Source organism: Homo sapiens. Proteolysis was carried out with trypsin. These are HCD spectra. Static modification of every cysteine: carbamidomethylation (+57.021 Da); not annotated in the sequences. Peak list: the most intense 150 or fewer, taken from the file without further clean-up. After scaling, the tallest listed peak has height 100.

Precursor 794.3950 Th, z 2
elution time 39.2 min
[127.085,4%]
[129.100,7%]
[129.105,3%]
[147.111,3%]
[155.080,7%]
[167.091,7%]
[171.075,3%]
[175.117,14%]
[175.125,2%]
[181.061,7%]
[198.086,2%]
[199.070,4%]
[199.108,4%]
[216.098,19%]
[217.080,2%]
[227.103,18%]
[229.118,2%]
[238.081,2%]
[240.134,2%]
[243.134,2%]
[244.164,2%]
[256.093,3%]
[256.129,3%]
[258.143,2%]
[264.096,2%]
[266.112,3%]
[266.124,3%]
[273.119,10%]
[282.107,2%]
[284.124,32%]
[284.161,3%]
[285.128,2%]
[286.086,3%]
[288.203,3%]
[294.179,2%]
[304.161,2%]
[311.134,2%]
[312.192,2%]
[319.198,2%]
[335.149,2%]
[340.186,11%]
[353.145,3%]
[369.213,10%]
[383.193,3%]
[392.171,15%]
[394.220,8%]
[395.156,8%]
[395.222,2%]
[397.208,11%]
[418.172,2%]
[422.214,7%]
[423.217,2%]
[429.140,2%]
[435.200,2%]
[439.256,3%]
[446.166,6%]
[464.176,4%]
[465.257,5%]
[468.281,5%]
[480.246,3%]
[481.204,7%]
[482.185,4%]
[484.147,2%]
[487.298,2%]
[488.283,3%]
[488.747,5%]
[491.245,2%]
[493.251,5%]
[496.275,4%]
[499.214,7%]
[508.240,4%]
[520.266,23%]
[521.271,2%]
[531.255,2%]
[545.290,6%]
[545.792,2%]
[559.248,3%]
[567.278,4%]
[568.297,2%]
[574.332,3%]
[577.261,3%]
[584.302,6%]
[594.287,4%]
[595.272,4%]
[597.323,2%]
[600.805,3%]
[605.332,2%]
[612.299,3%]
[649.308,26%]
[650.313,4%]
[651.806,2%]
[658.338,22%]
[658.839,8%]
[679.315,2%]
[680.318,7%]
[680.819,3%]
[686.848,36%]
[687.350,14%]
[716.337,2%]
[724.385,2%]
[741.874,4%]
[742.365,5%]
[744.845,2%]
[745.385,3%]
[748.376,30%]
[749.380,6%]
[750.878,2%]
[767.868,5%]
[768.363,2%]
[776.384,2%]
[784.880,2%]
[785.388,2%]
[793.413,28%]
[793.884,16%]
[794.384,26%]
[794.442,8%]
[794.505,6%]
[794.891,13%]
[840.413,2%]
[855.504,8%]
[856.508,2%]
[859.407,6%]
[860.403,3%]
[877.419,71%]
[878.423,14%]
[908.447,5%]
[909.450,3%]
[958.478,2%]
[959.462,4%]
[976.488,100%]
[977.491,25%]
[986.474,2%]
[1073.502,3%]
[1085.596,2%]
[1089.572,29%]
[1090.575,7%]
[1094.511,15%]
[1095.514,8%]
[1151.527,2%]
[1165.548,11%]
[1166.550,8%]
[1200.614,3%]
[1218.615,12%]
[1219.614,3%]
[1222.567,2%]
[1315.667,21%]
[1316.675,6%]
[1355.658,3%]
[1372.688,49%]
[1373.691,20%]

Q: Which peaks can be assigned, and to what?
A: internal GP-28 127.085, internal GP 155.080, y1 175.117, b2-18 198.086, b2-17 199.070, internal PE-28 199.108, b2 216.098, internal PE 227.103, internal VE 229.118, internal EK-18 240.134, internal EI 243.134, b3-17 256.093, internal EK 258.143, internal GPE-18 266.112, b3 273.119, internal GPE 284.124, internal GPE isotope 285.128, y2 335.149, internal PEI 340.186, b4-17 353.145, y3 392.171, internal GPEI 397.208, internal PEIV 439.256, b5-18 481.204, b5-17 482.185, y8^2 488.747, b5 499.214, y4 520.266, y4 isotope 521.271, y9^2 545.290, y9^2 isotope 545.792, internal PEIVE 568.297, a6 584.302, b6-18 594.287, b6-17 595.272, y10-18^2 600.805, b6 612.299, y5 649.308, y5 isotope 650.313, y11^2 658.338, y11^2 isotope 658.839, y12^2 686.848, y12^2 isotope 687.350, y13-18^2 741.874, y13-17^2 742.365, y6 748.376, y6 isotope 749.380, y13^2 750.878, precursor-18^2 785.388, b8 840.413, y7-18 859.407, y7-18 isotope 860.403, y7 877.419, y7 isotope 878.423, y8-18 958.478, y8-17 959.462, y8 976.488, y8 isotope 977.491, y9 1089.572, y9 isotope 1090.575, y10-18 1200.614, y10 1218.615, y10 isotope 1219.614, y11 1315.667, y11 isotope 1316.675, y12-17 1355.658, y12 1372.688, y12 isotope 1373.691

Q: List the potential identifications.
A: SQGPEIVEVEKGCR [very strong]